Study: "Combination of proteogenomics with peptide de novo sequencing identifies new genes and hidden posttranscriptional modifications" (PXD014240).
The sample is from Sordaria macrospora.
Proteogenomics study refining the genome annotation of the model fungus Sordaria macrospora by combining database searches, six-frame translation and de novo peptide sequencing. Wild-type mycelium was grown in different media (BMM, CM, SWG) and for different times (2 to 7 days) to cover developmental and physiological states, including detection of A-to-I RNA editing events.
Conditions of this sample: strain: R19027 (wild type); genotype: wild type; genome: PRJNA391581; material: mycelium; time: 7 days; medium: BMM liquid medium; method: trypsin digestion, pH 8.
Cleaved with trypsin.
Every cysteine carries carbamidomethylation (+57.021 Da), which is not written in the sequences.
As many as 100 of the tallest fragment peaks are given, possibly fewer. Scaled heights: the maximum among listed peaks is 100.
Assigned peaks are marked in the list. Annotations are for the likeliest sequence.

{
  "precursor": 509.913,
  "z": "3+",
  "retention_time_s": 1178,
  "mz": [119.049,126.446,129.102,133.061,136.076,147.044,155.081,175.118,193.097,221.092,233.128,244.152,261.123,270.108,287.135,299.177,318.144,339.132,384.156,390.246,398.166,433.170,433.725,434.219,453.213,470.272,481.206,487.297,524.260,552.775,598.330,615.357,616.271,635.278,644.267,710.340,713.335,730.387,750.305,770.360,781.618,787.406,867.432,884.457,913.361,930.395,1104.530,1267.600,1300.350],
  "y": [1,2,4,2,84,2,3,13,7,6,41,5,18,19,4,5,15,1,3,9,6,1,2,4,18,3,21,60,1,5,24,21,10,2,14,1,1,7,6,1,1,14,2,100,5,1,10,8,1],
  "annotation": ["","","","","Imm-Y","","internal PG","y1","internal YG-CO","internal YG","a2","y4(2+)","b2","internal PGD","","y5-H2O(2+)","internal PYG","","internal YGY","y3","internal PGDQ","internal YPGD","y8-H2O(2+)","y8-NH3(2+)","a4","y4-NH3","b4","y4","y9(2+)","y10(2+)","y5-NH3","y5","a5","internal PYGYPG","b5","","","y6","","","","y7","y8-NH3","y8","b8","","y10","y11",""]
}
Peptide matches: {"YPYGYPGDQPSKR": "confident"}
Mods: none
Theoretical neutral mass: 1526.7154 Da
Explained intensity: 95%
Source protein: Uncharacterized protein (SMACR_01839, A0A8S9A0M4)
Position in protein: 283-295
Protein's organism: Sordaria macrospora